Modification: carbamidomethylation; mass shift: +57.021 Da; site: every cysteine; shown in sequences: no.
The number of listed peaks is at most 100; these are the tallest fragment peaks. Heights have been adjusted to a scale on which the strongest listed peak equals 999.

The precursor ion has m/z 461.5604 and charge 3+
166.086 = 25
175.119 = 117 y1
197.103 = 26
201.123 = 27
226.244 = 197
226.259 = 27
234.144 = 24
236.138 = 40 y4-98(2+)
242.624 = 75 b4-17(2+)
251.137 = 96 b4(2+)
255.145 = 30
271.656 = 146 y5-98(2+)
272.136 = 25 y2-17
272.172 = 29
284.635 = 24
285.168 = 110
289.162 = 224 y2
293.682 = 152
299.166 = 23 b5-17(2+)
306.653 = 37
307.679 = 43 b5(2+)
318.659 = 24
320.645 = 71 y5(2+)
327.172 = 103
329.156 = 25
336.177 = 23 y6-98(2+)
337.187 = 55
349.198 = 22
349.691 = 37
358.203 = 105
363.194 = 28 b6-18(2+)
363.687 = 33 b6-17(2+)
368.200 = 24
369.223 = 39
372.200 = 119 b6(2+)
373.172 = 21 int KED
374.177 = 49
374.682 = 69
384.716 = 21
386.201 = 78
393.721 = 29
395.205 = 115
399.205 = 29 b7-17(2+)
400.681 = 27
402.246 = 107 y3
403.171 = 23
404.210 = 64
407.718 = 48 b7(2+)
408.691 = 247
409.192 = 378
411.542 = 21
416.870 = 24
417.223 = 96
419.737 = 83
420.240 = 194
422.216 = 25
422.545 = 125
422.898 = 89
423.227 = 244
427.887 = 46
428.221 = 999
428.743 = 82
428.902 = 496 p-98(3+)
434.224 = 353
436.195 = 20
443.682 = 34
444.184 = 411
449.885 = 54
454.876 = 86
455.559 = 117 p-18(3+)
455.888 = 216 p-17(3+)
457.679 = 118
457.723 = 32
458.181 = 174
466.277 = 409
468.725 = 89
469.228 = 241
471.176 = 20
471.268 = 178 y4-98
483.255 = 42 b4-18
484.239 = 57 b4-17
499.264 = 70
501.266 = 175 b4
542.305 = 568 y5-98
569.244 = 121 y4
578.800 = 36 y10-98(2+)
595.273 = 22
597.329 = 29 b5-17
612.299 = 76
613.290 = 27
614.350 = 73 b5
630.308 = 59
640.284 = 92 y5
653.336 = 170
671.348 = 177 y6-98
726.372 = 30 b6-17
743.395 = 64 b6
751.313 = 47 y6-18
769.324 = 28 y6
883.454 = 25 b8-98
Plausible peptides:
1) KKEDIEAS[Phospho]INR - 99%
Modifications: phosphorylation on S8; Backbone bonds with an ion: 7 of 10; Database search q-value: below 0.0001

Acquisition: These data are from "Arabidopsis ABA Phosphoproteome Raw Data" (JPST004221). Species of origin: Arabidopsis thaliana. Digested with trypsin. Instrument = Q Exactive; fragmentation = HCD.